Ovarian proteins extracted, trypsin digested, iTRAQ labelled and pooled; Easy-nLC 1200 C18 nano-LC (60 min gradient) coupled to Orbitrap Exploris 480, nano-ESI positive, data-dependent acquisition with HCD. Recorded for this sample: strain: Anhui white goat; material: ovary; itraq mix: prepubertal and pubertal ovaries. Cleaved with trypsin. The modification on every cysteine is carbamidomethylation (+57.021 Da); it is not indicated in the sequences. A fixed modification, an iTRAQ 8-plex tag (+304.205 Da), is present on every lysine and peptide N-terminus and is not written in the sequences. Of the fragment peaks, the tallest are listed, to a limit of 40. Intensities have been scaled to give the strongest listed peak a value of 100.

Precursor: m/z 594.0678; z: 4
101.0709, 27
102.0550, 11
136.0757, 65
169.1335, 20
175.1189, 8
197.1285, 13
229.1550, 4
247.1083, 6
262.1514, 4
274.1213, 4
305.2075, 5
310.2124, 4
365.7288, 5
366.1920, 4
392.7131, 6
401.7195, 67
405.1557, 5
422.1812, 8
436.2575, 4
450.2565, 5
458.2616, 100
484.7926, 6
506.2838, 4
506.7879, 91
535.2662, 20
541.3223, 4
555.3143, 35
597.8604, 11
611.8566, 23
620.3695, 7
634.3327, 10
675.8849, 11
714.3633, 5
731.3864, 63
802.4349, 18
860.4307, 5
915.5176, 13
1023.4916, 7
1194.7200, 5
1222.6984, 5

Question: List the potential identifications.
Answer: ERPDLPPIQYEPVLCSR
ID confidence: 0.99

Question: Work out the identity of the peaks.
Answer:
b5^2: 458.2616
b6^2: 506.7879
b4^2: 401.7195
Imm-Y: 136.0757
y6: 731.3864
b7^2: 555.3143
Imm-Q: 101.0709
b8^2: 611.8566
y4: 535.2662
internal PV-CO: 169.1335
b4: 802.4349
internal PV: 197.1285
b5: 915.5176
Imm-E: 102.0550
b9^2: 675.8849
y5: 634.3327
y3: 422.1812
y1: 175.1189
y8: 1023.4916
b4-H2O^2: 392.7131
y3-NH3: 405.1557
b8: 1222.6984
a8: 1194.7200
y7: 860.4307
y6-NH3: 714.3633
internal PPIQ: 436.2575
y6^2: 366.1920
y2: 262.1514
internal LC: 274.1213
internal PVL: 310.2124

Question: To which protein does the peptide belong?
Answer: Protein transport protein SEC23 (SEC23A, A0A452G819), residues 47 to 63 (shared; other genes: 3).